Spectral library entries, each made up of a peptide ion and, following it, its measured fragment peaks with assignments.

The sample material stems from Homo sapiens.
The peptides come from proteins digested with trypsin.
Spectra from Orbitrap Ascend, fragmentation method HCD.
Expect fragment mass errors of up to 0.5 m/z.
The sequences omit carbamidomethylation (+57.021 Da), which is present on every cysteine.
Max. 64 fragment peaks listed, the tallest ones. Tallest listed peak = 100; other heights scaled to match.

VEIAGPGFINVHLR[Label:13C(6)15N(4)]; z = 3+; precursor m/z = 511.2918
155.07:11
157.11:6
172.16:4
183.13:5
185.12:22 [y1]
201.07:56 [a2]
212.12:10 [b2-NH3]
215.13:8
229.07:63 [b2]
242.14:7
283.17:5
296.18:4
298.19:12 [y2]
302.17:12
331.14:16
342.16:10 [b3]
354.80:8
357.11:4
359.20:7
381.25:6 [y6++]
387.22:5
402.19:7
417.17:4 [y3-H2O]
430.23:7
435.25:30 [y3]
444.27:8
454.68:10 [y7++]
472.27:4
483.32:13 [y8++]
515.27:5
523.15:10
529.24:5
531.22:4
531.85:100 [y9++]
533.11:4
534.33:20 [y4]
542.90:17
551.56:9
560.27:57 [y10++]
560.97:9
586.72:6
587.42:4
595.88:26 [y11++]
598.32:4
616.38:18
617.33:5
647.48:7
648.40:72 [y5]
649.38:7 [y5 isotope]
652.48:7 [y12++]
715.44:6
716.56:5
743.52:4 [y6-H2O]
760.60:6
761.55:74 [y6]
762.53:7 [y6 isotope]
908.58:27 [y7]
909.64:4 [y7 isotope]
965.62:53 [y8]
966.58:7 [y8 isotope]
972.54:4
1062.61:14 [y9]
1119.64:18 [y10]
1190.65:9 [y11]
Estimated confidence: 0.99